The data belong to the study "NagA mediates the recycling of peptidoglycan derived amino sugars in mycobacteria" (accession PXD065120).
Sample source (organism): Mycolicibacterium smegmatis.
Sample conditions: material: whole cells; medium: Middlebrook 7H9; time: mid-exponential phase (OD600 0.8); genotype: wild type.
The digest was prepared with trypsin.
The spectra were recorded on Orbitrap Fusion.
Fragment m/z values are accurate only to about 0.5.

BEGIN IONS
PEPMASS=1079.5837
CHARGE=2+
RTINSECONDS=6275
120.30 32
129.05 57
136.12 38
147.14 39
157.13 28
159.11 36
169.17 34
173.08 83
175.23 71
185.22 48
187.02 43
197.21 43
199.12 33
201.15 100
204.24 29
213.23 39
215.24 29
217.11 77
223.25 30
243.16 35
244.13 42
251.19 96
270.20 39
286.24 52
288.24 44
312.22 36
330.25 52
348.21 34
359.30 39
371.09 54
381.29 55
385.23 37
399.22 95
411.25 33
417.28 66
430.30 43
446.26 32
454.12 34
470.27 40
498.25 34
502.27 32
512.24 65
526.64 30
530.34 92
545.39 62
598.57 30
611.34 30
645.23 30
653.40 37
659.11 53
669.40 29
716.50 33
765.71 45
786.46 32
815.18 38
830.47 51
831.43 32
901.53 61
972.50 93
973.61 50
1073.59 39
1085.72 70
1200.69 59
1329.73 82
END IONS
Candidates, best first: {"SISEIVSLEDIAAGIDKLER": "98%"}
PTMs: none | Theoretical neutral mass: 2157.1529 Da | Mass error: -0.0 ppm | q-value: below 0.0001 | Protein match: Dehydrogenase (MSMEG_5287, A0R2Z4) | Species: Mycolicibacterium smegmatis | Order not fixed by the main ion series: S1-I2, E4-I5, G14-D16, K17-E19
Fragment matches: 157.13 y1-H2O; 173.08 a2; 175.23 y1; 201.15 b2; 270.20 b3-H2O; 288.24 b3; 399.22 b4-H2O; 417.28 y3 or b4; 530.34 b5; 545.39 y4; 611.34 b6-H2O; 716.50 b7; 765.71 y14++; 815.18 y15++; 830.47 y7; 831.43 y7 isotope; 901.53 y8; 972.50 y9; 973.61 y9 isotope; 1073.59 b10; 1085.72 y10; 1200.69 y11; 1329.73 y12